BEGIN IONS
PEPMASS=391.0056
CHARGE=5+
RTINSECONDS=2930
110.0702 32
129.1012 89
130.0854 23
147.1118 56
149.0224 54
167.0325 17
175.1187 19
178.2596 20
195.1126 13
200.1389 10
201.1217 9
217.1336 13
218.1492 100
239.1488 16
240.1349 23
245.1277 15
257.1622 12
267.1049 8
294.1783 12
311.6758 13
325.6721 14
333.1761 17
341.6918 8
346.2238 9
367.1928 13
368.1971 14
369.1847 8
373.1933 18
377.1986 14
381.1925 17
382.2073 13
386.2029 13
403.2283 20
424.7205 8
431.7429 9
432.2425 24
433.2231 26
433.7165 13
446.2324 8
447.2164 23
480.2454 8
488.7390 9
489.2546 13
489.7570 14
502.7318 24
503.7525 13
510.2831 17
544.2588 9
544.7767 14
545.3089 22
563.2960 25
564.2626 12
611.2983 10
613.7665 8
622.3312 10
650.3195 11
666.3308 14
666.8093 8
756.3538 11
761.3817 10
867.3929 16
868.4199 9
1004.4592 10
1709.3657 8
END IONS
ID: KQEQDQIRNEHIVDAK [0.90]
Backbone bonds with an ion: 7 of 15; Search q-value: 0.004; Observed mass: 1949.992 Da; Order not shown by the fragments: K1-Q2, Q4-E10, H11-I12
Assigned peaks:
y2	218.1492
y1-H2O	129.1012
y1	147.1118
imm(H)	110.0702
y4	432.2425
y1-NH3	130.0854
b2-NH3	240.1349
y3	333.1761
b2-H2O	239.1488
b3-H2O	368.1971
b3	386.2029
b2	257.1622
y2-H2O	200.1389
y2-NH3	201.1217
y6++	341.6918

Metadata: The sample: organism: Saccharomyces cerevisiae. Protease for the digest: trypsin. Fragmentation method: HCD.